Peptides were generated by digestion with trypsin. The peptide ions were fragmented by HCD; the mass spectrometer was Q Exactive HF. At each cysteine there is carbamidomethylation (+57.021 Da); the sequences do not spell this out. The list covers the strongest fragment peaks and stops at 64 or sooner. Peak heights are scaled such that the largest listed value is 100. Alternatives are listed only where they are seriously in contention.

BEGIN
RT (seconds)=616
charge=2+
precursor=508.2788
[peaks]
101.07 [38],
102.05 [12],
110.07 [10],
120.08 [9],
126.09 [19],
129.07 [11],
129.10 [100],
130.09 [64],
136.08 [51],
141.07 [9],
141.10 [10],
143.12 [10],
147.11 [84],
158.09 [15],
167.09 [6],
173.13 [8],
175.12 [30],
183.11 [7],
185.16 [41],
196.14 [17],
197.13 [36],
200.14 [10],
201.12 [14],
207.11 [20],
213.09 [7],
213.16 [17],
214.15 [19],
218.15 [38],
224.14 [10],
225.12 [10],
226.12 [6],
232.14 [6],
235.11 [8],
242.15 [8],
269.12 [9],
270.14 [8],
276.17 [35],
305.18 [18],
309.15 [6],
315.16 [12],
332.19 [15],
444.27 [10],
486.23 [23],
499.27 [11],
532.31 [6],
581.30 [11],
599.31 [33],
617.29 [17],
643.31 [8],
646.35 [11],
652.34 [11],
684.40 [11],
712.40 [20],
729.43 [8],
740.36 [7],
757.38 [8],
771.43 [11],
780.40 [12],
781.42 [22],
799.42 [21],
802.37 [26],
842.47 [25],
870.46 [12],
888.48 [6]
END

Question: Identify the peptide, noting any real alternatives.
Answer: QLEDIRNK
P(correct): 95%

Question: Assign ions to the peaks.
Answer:
m/z 101.07: a1
m/z 102.05: immonium E
m/z 129.10: y1-H2O
m/z 130.09: y1-NH3
m/z 147.11: y1
m/z 214.15: a2
m/z 224.14: b2-H2O
m/z 225.12: b2-NH3
m/z 242.15: b2
m/z 486.23: b4
m/z 499.27: parent-H2O(2+)
m/z 581.30: b5-H2O
m/z 599.31: b5
m/z 757.38: y6-NH3
m/z 870.46: y7-NH3

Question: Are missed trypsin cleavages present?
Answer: 1: after R6.

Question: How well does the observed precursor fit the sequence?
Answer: The error is -2.7 ppm, given a calculated m/z of 508.2802.

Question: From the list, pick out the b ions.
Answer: b2, b4 and b5.

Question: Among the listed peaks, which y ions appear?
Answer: y1.